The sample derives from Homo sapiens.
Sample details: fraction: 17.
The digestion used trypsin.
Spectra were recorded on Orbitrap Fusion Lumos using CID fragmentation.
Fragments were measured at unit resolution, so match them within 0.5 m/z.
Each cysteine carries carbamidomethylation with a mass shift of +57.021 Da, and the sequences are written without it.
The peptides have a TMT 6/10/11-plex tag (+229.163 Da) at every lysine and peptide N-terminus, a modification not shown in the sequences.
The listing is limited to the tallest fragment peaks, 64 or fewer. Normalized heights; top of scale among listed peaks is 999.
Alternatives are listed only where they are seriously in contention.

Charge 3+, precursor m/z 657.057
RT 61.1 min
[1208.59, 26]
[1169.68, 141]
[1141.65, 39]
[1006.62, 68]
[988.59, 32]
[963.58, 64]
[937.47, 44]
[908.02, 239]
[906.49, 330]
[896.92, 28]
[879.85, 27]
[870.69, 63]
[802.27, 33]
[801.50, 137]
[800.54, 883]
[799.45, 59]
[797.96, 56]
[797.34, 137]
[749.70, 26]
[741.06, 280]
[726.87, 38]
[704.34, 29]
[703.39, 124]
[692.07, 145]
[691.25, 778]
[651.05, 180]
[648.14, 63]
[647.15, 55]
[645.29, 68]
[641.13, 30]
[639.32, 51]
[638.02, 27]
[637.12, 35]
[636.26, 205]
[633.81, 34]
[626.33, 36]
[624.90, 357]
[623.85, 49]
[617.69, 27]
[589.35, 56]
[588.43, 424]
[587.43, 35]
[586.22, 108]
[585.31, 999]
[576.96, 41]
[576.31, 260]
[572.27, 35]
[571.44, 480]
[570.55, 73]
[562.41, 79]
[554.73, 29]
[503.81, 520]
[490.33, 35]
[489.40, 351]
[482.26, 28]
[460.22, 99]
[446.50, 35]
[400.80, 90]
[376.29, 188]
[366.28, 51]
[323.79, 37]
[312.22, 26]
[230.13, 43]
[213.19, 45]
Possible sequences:
* KSSGTSYPDVLK: high, 99%
Molecular formula: C80[13C]12H152N17[15N]3O26; Bonds covered: 8 of 11; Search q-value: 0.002; From protein: Serine protease 1 (PRSS1, P00760); Taxon: Bos taurus; Order taken from the database: K1-S3, G4-T5
What each peak is:
[1208.59, 26] = y9
[1169.68, 141] = b7
[1141.65, 39] = unknown
[1006.62, 68] = b6
[988.59, 32] = b6-H2O
[963.58, 64] = y6
[937.47, 44] = unknown
[908.02, 239] = unknown
[906.49, 330] = unknown
[896.92, 28] = unknown
[879.85, 27] = unknown
[870.69, 63] = unknown
[802.27, 33] = unknown
[801.50, 137] = unknown
[800.54, 883] = y5
[799.45, 59] = unknown
[797.96, 56] = unknown
[797.34, 137] = b11^2
[749.70, 26] = unknown
[741.06, 280] = b10^2
[726.87, 38] = unknown
[704.34, 29] = y4 13C
[703.39, 124] = y4
[692.07, 145] = unknown
[691.25, 778] = b9^2
[651.05, 180] = p-H2O^3
[648.14, 63] = unknown
[647.15, 55] = unknown
[645.29, 68] = unknown
[641.13, 30] = unknown
[639.32, 51] = unknown
[638.02, 27] = unknown
[637.12, 35] = unknown
[636.26, 205] = unknown
[633.81, 34] = b8^2
[626.33, 36] = unknown
[624.90, 357] = b8-H2O^2
[623.85, 49] = unknown
[617.69, 27] = unknown
[589.35, 56] = y3 13C
[588.43, 424] = y3
[587.43, 35] = unknown
[586.22, 108] = unknown
[585.31, 999] = b7^2
[576.96, 41] = unknown
[576.31, 260] = y8^2 or b7-H2O^2
[572.27, 35] = y3-NH3 13C
[571.44, 480] = y3-NH3
[570.55, 73] = unknown
[562.41, 79] = unknown
[554.73, 29] = unknown
[503.81, 520] = b6^2
[490.33, 35] = y2 13C
[489.40, 351] = y2
[482.26, 28] = y6^2
[460.22, 99] = b5^2
[446.50, 35] = unknown
[400.80, 90] = y5^2 or b4-H2O^2
[376.29, 188] = y1
[366.28, 51] = unknown
[323.79, 37] = unknown
[312.22, 26] = unknown
[230.13, 43] = unknown
[213.19, 45] = unknown